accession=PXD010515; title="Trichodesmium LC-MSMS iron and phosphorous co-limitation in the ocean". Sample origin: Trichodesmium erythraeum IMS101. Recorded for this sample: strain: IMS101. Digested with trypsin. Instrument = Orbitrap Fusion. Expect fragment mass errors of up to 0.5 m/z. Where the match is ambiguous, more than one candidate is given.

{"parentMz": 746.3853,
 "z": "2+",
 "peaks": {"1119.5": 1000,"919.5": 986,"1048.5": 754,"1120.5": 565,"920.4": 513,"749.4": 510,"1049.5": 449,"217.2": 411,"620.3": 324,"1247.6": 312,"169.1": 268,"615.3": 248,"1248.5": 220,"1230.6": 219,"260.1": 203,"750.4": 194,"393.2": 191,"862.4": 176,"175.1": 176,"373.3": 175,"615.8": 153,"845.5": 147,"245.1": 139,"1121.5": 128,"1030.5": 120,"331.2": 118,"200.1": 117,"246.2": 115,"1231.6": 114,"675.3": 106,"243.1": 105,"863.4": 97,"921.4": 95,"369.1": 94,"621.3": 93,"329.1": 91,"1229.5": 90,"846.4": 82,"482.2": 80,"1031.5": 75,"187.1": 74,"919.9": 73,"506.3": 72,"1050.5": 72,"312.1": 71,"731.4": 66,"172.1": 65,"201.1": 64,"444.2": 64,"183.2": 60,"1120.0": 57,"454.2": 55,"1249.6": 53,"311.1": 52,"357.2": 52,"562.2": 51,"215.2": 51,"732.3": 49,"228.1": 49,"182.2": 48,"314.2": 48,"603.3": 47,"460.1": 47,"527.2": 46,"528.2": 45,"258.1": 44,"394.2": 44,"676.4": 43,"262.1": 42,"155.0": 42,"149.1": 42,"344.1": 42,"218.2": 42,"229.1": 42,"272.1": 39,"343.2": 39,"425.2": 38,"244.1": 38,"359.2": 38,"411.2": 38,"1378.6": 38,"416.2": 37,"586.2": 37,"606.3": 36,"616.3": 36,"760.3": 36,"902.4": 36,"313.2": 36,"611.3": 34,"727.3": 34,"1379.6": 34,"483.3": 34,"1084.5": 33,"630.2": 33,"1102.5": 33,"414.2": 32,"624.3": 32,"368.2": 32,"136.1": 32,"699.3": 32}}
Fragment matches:
| m/z | ion |
|---|---|
| 175.1 | y_1 |
| 246.2 | y_2 |
| 393.2 | y_3 |
| 506.3 | y_4 |
| 620.3 | y_5 |
| 749.4 | y_6 |
| 862.4 | y_7 |
| 919.5 | y_8 |
| 1048.5 | y_9 |
| 1119.5 | y_10 |
| 1247.6 | y_11 |
| 624.3 | y_11(2+) |
| 1378.6 | y_12 |
| 245.1 | b_2 |
| 373.3 | b_3 |
| 444.2 | b_4 |
| 630.2 | b_6 |
| 603.3 | y_5-NH3 |
| 731.4 | y_6-H2O |
| 845.5 | y_7-NH3 |
| 902.4 | y_8-NH3 |
| 1030.5 | y_9-H2O |
| 1102.5 | y_10-NH3 |
| 1230.6 | y_11-NH3 |
| 615.3 | y_11-H2O(2+) |
| 1229.5 | b_11-NH3 |
| 217.2 | a_2 |
| 416.2 | a_4 |
| 394.2 | y_3+i |
| 621.3 | y_5+i |
| 750.4 | y_6+i |
| 846.4 | y_7-NH3+i |
| 863.4 | y_7+i |
| 1049.5 | y_9+i |
| 1231.6 | y_11-NH3+i |
| 1248.5 | y_11+i |
| 1379.6 | y_12+i |
Peptide matches:
- IMQAEGLENIFAR [99%]
Mods: none; Calculated mass: 1490.7551 Da; Error: +0.6 ppm; Bonds covered: 12 of 12; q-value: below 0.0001; Source protein: Serine--glyoxylate transaminase (Tery_3167, Q10ZM9); Position in protein: 257-269; Organism: Trichodesmium erythraeum; Measured neutral mass: 1490.756 Da